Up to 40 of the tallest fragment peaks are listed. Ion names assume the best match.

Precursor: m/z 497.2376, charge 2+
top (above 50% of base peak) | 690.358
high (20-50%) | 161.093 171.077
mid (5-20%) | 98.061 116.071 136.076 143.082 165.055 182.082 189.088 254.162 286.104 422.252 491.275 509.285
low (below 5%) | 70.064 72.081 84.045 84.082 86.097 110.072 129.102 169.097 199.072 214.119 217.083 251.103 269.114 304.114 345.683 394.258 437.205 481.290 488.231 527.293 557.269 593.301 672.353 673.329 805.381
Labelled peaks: 182.082 -> y1 +Y; 269.114 -> y2 +S; 437.205 -> y4 +PA; 593.301 -> y5 +R; 690.358 -> y6 +P; 345.683 -> y6^2; 805.381 -> y7 +D; 189.088 -> b2 +ST; 304.114 -> b3 +D; 557.269 -> b5 +PR; 251.103 -> y2-H2O; 672.353 -> y6-H2O; 673.329 -> y6-NH3; 171.077 -> b2-H2O; 286.104 -> b3-H2O; 161.093 -> a2; 488.231 -> parent-H2O^2; 169.097 -> internal PA; 199.072 -> internal TD-H2O; 217.083 -> internal TD; 254.162 -> internal PR; 422.252 -> internal PRPA; 509.285 -> internal PRPAS; 70.064 -> Imm-P; 136.076 -> Imm-Y
Top hit: STDPRPASY [99%]
PTMs: none
Theoretical neutral mass: 992.4563 Da
Intensity explained: 78%
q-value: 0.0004
Protein's organism: Homo sapiens
Order not fixed by the main ion series: S1-T2, P6-A7

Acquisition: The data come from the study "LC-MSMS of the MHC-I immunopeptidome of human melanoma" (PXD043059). The sample derives from Homo sapiens. The samples were not digested with a protease. Spectra from orbitrap.